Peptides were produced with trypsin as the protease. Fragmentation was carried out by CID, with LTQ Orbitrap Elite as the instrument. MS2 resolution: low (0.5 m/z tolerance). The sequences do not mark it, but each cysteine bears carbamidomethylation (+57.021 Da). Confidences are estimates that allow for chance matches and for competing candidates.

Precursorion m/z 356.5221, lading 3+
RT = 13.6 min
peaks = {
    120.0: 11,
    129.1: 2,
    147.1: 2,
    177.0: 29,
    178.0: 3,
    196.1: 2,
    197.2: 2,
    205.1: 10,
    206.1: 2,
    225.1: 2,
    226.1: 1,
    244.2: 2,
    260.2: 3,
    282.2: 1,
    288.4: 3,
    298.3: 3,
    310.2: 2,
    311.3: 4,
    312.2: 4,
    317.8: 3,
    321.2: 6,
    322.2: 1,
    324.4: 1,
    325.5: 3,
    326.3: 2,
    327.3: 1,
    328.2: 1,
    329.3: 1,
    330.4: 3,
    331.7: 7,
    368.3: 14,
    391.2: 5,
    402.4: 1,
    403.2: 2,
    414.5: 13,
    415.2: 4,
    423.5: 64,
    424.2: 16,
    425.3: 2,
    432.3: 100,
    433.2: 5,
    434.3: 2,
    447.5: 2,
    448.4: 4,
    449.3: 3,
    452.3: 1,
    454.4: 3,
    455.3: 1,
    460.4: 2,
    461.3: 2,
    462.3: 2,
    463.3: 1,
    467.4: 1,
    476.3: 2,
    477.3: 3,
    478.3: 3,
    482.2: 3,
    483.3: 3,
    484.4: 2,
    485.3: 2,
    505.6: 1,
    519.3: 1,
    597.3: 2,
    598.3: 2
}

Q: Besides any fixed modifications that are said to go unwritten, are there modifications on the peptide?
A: Nope.

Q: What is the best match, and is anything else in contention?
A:
1. GFQTDKPFK, confident, 99%

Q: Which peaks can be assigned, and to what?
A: immonium F = 120.0; a2 = 177.0; b2 = 205.1; y4(2+) = 260.2; y5(2+) = 317.8; y6(2+) = 368.3; y3 = 391.2; y7-H2O(2+) = 423.5; y7(2+) = 432.3

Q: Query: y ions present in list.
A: y3, y4, y5, y6 and y7.